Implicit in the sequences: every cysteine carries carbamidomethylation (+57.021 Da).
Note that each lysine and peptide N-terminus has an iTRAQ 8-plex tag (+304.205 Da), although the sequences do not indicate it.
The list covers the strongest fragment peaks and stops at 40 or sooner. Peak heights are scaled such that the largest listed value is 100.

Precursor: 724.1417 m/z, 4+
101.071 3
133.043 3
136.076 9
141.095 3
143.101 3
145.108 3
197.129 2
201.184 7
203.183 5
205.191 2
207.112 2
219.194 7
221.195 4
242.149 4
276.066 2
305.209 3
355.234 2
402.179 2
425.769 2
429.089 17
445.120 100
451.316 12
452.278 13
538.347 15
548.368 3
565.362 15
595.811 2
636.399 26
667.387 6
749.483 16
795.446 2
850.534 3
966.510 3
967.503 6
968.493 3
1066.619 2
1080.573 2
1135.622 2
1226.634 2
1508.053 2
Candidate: FLAITTDCLQILAYGNQESK
Conf.: 65%
Competing matches: FLAITTDCLQLLAYGNQESK - 35%
The sequence fits with Ile and with Leu.
Precursor neutral mass: 2892.538 Da
Annotated peaks (top candidate):
101.071	imm. Q
133.043	imm. C(cam)
136.076	imm. Y
305.209	whole tag
355.234	internal-LQI
402.179	internal-CLQ
451.316	y1
452.278	b1
538.347	y2
565.362	b2
636.399	b3
667.387	y3
749.483	b4
795.446	y4
850.534	b5
966.510	y6
1226.634	b8

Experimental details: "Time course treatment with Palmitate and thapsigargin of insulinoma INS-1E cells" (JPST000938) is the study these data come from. Sample species: Rattus rattus. Experimental condition: material: INS-1E insulinoma cells; strain: INS-1E. The enzyme used for digestion was trypsin. The peptide ions were fragmented by HCD; the mass spectrometer was LTQ Orbitrap Velos.